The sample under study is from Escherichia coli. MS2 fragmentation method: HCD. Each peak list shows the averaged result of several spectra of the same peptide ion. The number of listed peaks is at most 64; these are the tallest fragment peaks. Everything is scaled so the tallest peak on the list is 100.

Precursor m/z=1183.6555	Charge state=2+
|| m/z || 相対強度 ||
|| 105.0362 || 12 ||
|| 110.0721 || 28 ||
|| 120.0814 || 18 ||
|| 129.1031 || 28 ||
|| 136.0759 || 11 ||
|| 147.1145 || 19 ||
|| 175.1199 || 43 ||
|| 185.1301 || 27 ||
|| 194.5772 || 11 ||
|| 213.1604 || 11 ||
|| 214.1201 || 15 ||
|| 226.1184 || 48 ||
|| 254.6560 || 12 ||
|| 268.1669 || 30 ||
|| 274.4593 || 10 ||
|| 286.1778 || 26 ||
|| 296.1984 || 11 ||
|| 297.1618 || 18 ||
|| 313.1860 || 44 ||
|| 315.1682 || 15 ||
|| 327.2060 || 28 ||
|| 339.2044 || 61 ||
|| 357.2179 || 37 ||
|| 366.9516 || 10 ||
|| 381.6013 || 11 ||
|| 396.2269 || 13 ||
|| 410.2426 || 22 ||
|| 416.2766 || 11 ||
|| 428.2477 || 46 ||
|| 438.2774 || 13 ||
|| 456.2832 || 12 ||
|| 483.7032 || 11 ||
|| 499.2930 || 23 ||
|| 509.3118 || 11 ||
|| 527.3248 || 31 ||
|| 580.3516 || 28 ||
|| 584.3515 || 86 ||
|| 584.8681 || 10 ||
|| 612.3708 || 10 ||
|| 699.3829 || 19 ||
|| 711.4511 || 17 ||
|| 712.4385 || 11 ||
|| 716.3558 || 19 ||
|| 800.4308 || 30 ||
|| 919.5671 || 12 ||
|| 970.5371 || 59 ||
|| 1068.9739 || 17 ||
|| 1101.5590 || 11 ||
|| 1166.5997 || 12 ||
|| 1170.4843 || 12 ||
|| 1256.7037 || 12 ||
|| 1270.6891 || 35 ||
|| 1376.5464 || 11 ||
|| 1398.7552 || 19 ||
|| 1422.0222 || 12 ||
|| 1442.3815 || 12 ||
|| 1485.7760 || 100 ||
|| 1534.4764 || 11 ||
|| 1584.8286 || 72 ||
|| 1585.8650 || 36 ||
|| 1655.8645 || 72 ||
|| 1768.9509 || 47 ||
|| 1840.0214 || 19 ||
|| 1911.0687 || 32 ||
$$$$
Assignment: LATAVAALAVSQSNVGITDRPQLA
How sure: 99%
PTMs: none
Intensity explained: 70%
Backbone bonds with an ion: 16 of 23
Stretches of unproven order: L1-A2, S13-V15, G16-I17, P21-A24
Labelled peaks: 1485.7760 [y14], 584.3515 [y5], 1584.8286 [y15], 1655.8645 [y16], 339.2044 [b4-H2O], 970.5371 [y9], 226.1184 [int(PQ)], 1768.9509 [y17], 428.2477 [y4], 313.1860 [y3-H2O], 357.2179 [b4], 1270.6891 [y12], 1911.0687 [y19], 527.3248 [b6], 800.4308 [y7], 268.1669 [b3-H2O], 327.2060 [int(AALA)], 580.3516 [b7-H2O], 185.1301 [b2], 286.1778 [b3], 410.2426 [y4-H2O], 1840.0214 [y18], 699.3829 [y6], 1398.7552 [y13], 297.1618 [int(VSQ-H2O)], 711.4511 [b8], 315.1682 [int(VSQ)], 214.1201 [int(NV)], 438.2774 [b5-H2O], 1166.5997 [y11-NH3], 456.2832 [b5], 509.3118 [b6-H2O]